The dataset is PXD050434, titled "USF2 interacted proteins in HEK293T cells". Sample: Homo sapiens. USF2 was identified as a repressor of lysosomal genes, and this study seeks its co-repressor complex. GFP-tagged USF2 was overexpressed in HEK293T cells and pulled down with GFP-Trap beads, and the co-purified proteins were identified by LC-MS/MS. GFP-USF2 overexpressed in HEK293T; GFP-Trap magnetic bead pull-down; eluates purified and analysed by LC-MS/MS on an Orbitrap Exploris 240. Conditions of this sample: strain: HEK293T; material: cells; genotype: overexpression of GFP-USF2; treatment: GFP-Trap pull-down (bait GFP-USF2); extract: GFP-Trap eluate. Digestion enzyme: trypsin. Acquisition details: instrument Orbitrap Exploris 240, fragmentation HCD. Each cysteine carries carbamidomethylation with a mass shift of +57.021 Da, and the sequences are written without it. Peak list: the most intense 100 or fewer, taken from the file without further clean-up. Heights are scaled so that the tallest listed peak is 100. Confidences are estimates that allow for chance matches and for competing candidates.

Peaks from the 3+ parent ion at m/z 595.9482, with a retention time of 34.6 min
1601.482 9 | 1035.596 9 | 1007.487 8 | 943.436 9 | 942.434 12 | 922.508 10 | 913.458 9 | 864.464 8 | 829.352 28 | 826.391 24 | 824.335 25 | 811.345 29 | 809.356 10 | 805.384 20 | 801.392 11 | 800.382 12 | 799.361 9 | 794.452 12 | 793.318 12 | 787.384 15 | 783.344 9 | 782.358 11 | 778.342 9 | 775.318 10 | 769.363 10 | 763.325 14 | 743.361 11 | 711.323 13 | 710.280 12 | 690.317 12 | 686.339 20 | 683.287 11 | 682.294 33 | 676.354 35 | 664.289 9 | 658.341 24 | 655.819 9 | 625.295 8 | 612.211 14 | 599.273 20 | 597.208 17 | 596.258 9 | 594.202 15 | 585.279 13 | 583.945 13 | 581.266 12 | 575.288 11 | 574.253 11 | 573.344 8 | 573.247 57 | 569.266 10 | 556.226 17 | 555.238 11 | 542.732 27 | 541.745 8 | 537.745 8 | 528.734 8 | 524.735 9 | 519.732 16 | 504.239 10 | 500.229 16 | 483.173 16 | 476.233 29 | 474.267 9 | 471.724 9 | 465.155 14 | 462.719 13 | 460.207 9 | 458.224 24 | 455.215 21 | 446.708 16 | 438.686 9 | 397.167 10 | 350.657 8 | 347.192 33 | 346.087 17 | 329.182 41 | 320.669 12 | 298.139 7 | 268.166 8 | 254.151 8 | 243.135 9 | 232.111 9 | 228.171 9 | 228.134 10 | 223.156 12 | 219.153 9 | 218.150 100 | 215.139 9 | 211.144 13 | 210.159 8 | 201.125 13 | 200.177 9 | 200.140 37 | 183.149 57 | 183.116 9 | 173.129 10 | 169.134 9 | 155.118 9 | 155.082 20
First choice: KVDDDLGTIESLEEAK with an aluminium ion in place of three protons (+23.958 Da); the site is not settled
Confidence: good
Taxon: Homo sapiens
Explained peaks: y2-H2O+ (200.140), a2+ (200.177), y2-NH3+ (201.125), b2-H2O+ (210.159), b2-NH3+ (211.144), internal-TI (215.139), y2+ (218.150), y2+ isotope (219.153), b2+ (228.171), internal-LE (243.135), y3-H2O+ (329.182), internal-DDD (346.087), y3+ (347.192), b4+ (458.224), y8-H2O++ (462.719), y8++ (471.724), y4+ (476.233), y10-H2O++ (541.745), b5-H2O+ (555.238), b5-NH3+ (556.226), b5+ (573.247), b5+ isotope (574.253), b11++ (599.273), b12++ (655.819), y6-H2O+ (658.341), y6+ (676.354), b6+ (686.339), b13-H2O++ (711.323), b7+ (743.361), y7-H2O+ (811.345), b8-H2O+ (826.391), y7+ (829.352), y8+ (942.434), y8+ isotope (943.436)